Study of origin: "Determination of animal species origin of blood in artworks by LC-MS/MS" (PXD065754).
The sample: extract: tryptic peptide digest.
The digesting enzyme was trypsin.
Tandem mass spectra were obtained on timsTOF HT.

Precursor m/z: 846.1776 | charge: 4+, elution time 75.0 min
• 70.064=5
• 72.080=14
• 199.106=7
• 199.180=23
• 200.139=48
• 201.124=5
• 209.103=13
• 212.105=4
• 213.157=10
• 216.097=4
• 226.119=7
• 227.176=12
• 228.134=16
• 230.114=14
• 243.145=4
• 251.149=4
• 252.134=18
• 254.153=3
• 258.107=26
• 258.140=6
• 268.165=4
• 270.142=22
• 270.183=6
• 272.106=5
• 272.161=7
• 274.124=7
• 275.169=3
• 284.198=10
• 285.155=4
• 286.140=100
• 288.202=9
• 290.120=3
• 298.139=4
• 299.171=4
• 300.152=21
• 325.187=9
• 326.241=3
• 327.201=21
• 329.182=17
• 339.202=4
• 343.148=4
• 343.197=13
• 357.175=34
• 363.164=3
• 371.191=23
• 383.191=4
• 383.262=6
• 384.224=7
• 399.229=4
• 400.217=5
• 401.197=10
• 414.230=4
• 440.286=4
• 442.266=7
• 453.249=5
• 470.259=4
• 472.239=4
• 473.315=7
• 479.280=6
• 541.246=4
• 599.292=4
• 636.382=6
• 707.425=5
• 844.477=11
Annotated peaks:
y2: 288.202
y3: 473.315
y4: 636.382
y5: 707.425
y6: 844.477
y7^2: 479.280
b3: 286.140
b4: 357.175
b5: 470.259
y6-NH3^2: 414.230
a3: 258.140
a4: 329.182
a5: 442.266
internal PTA-H2O: 252.134
internal ADA: 258.107
internal PTA: 270.142
internal SAL: 272.161
internal QAV: 299.171
internal DAL: 300.152
internal LTQ-H2O: 325.187
internal LTQ: 343.197
internal ADAL: 371.191
internal TQAV: 400.217
immonium P: 70.064
immonium V: 72.080
Possible identities:
1. VADALTQAVAHMDDLPTAMSALSDLHAYK(cam)LR	toss-up, 40%